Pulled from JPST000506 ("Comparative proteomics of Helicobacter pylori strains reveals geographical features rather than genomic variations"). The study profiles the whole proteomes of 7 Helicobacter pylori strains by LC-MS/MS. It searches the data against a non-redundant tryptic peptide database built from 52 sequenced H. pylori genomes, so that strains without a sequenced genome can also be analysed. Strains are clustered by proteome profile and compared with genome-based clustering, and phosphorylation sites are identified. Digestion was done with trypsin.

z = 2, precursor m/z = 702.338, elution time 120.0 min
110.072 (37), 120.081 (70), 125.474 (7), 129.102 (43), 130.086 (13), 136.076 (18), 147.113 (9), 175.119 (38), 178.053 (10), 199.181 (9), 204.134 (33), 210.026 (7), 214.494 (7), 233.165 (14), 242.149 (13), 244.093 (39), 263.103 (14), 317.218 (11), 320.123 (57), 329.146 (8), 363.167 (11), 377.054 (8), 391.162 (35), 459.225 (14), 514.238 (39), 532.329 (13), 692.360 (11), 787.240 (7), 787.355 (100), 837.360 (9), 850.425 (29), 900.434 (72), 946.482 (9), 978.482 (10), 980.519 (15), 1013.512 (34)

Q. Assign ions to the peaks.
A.
mz,ion
175.119,y1
514.238,y4
787.355,y6
900.434,y7
1013.512,y8
263.103,b2
320.123,b3
391.162,b4
363.167,a4
242.149,int GAL
244.093,int DGA
110.072,imm(H)
120.081,imm(F)

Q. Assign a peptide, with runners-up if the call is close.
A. FDGALIC[Carbamidomethyl]ISHDR
Chance of being right: 0.99

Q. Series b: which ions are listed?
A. b2, b3 and b4.

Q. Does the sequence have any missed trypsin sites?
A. No missed cleavages.

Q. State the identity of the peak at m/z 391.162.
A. Ion b4 is the peak at m/z 391.162: the first 4 residues (FDGA), charge 1+.

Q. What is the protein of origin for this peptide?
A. Probable ATP-binding protein YbiT (HG562_02675, A0AAE7TSG8, Helicobacter pylori), residues 485 to 496; the same sequence is also encoded elsewhere (other genes: 2).